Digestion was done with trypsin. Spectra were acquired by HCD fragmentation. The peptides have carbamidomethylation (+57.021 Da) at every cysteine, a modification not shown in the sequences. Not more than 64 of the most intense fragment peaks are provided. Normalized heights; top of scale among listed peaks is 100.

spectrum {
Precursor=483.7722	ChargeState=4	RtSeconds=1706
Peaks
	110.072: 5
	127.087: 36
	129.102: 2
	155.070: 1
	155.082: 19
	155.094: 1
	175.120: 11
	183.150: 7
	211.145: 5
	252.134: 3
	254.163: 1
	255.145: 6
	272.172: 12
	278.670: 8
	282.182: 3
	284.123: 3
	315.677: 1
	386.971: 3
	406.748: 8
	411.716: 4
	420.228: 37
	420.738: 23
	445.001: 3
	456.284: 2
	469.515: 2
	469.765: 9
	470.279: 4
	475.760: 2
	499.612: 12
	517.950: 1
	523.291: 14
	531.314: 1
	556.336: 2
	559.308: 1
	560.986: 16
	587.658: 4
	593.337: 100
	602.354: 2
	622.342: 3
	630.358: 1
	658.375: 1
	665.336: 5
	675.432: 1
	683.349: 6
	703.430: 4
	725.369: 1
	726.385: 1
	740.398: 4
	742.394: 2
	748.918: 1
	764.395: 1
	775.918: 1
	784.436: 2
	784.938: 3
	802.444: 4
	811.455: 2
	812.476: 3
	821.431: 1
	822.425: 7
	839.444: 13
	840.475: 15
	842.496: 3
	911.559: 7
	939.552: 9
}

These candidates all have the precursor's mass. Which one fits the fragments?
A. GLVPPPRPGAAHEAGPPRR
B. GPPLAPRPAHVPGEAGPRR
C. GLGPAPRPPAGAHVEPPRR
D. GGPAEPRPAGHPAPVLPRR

It's B: GPPLAPRPAHVPGEAGPRR. Compare the matched b and y ions: 1 for A, 16 for B, 1 for C and 2 for D.

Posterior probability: 0.98
Fragment assignments: 593.337 (y17+++), 420.228 (y8++), 127.087 (a2), 420.738 (b9-NH3++), 155.082 (b2), 560.986 (y16+++), 840.475 (b9-NH3), 523.291 (y15+++), 839.444 (y8), 499.612 (y14+++), 175.120 (y1), 469.765 (y9++), 278.670 (y5++), 183.150 (PL-CO internal), 822.425 (y8-NH3), 110.072 (Imm-H), 211.145 (PL internal), 740.398 (y14-NH3++), 411.716 (y8-NH3++), 622.342 (y12++), 282.182 (PLA internal), 284.123 (PGE internal), 252.134 (b3), 784.938 (y15++ iso1), 784.436 (y15++), 742.394 (y7), 469.515 (y18++++), 556.336 (y5), 821.431 (y8-H2O), 559.308 (PRPAH internal), 254.163 (PR internal), 775.918 (y15-NH3++), 725.369 (y7-NH3), 748.918 (y14++)